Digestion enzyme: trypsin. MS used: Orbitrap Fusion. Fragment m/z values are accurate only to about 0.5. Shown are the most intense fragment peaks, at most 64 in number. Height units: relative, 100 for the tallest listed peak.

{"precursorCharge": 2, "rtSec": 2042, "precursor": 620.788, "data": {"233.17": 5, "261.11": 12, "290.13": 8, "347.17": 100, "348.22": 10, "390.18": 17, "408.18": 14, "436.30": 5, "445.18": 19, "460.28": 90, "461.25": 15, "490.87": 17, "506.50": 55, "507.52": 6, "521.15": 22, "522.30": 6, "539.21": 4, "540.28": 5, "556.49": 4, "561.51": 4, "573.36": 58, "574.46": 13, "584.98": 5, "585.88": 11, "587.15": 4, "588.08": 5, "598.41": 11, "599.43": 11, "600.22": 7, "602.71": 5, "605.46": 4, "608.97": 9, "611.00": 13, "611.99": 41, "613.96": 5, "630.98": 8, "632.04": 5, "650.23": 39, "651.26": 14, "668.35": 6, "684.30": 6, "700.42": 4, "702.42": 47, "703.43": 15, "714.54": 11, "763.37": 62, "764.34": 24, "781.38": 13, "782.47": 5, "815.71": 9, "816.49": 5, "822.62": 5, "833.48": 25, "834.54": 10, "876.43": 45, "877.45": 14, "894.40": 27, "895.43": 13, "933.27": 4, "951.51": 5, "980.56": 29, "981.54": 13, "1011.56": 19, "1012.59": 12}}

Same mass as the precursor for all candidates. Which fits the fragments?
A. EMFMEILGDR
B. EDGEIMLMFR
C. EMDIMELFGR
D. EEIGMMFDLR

A

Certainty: 99%
Ions assigned:
347.17 → y(3)
460.28 → y(4)
763.37 → b(6)-H2O
573.36 → y(5)
702.42 → y(6)
876.43 → b(7)-H2O
611.99 → precursor-H2O 2+
650.23 → b(5)-H2O
980.56 → y(8)
894.40 → b(7)
833.48 → y(7)
764.34 → b(6)-H2O iso1
521.15 → b(4)-H2O
490.87 → y(8) 2+
390.18 → b(3)-H2O
703.43 → y(6) iso1
461.25 → y(4) iso1
408.18 → b(3)
877.45 → b(7)-H2O iso1
651.26 → b(5)-H2O iso1
981.54 → y(8) iso1
781.38 → b(6)
895.43 → b(7) iso1
574.46 → y(5) iso1
261.11 → b(2)
834.54 → y(7) iso1
290.13 → y(2)
684.30 → y(6)-H2O
668.35 → b(5)
522.30 → b(4)-H2O iso1
951.51 → b(8)
233.17 → a(2)
782.47 → b(6) iso1
539.21 → b(4)